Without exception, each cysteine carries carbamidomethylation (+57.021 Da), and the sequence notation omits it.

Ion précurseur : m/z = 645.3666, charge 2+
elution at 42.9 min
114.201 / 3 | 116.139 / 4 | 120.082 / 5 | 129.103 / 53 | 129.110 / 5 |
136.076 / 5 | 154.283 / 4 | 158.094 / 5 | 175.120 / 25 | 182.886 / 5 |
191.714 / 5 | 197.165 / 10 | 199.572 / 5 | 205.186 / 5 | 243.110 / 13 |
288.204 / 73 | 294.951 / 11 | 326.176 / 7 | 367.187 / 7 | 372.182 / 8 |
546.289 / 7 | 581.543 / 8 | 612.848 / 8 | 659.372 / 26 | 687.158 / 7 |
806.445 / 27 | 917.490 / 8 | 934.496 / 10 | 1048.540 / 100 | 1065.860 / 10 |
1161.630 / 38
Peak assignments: y1 +R at 175.12, y2 +I at 288.20, y4 +EE at 546.29, y5 +I at 659.37, y6 +F at 806.45, y7 +Q at 934.50, y8 +N at 1048.54, y9 +I at 1161.63, y1-NH3 at 158.09, int(NQ) at 243.11, F immonium at 120.08
Assignment: KINQFIEEIR
Confidence: secure
Mods: none
Elemental formula: C58H96N16O17
Precursor mass error: +3.7 ppm
Matched intensity: 65%
Cleavages seen: 8 of 9
From protein: Intraflagellar transport protein 74 homolog (IFT74, Q96LB3)
Position in protein: 332-341
Species: Homo sapiens
Measured neutral mass: 1288.719 Da
Residues whose order the peaks leave open: none

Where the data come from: Source species: Homo sapiens. Which fragmentation method? HCD.